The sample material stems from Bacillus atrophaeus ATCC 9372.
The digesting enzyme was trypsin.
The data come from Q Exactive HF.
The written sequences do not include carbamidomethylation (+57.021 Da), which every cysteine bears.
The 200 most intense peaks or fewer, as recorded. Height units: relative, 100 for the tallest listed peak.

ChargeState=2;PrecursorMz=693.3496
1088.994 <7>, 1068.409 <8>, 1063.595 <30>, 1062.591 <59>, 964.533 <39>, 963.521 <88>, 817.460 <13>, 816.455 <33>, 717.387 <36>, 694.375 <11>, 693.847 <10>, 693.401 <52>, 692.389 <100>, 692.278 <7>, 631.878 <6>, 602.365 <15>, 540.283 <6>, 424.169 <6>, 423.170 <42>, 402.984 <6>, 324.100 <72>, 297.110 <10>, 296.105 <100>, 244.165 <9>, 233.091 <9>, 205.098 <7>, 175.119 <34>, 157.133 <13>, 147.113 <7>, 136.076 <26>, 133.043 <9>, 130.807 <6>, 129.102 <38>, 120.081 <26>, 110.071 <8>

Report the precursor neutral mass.
First m/z − 1.00728, then × 2: 1384.685 Da.

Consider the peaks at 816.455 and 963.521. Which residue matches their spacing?
The two peaks differ by 147.066; this matches phenylalanine (F), residue mass 147.068.

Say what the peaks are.
y1 = 175.12; y5 = 602.37; y6 = 717.39; y7 = 816.46; y8 = 963.52; y9 = 1062.59; b2 = 324.10; b3 = 423.17; a1 = 133.04; a2 = 296.11; imm(F) = 120.08; imm(Y) = 136.08; a2 13C = 297.11; y7 13C = 817.46; y8 13C = 964.53; y9 13C = 1063.60

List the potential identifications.
CYVFVDELGKR (almost certain, 99%)

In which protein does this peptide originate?
Integral inner membrane protein (BATR1942_04420, A0ABN3ZAM6), residues 490 to 500.

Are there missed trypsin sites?
Yes; the enzyme missed 1, after K10.

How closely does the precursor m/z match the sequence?
That is an error of +2.7 ppm, since the calculated m/z is 693.3477.